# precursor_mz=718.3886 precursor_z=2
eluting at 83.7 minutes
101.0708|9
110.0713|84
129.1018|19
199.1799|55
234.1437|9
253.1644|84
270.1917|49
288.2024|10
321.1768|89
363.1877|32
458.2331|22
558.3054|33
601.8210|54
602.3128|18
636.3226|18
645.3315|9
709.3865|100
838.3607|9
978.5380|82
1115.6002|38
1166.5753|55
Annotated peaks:
ion	m/z
y2 +SK	234.1437
y3 +S	321.1768
y4 +H	458.2331
y10	1166.5753
b2 +IR	270.1917
b8	978.5380
b9 +H	1115.6002
b9(2+)	558.3054
b10(2+) +S	601.8210
b11(2+) +S	645.3315
y1-H2O	129.1018
b2-NH3	253.1644
b11-H2O(2+)	636.3226
prec-H2O(2+)	709.3865
immonium H	110.0713
Top hit: IRPSITYFHSSK
Estimated confidence: 90%
Chemical formula: C66H102N18O18
Calculated monoisotopic mass: 1434.7619 Da
Error: +0.5 ppm
Share of listed intensity explained: 85%
Measured neutral mass: 1434.763 Da

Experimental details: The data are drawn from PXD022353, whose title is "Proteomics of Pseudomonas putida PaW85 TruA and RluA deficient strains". The sample comes from Pseudomonas putida KT2440. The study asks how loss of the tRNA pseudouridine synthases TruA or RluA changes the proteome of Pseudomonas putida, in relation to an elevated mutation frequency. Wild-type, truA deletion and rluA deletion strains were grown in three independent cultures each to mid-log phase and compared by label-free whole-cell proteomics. Recorded for this sample: strain: PaW85 (KT2440 isogenic); material: whole cells; genotype: truA deletion; medium: M9 glucose + casamino acids; time: mid-log phase. The enzyme used for digestion was trypsin. Measurements were performed with LTQ Orbitrap XL as the instrument.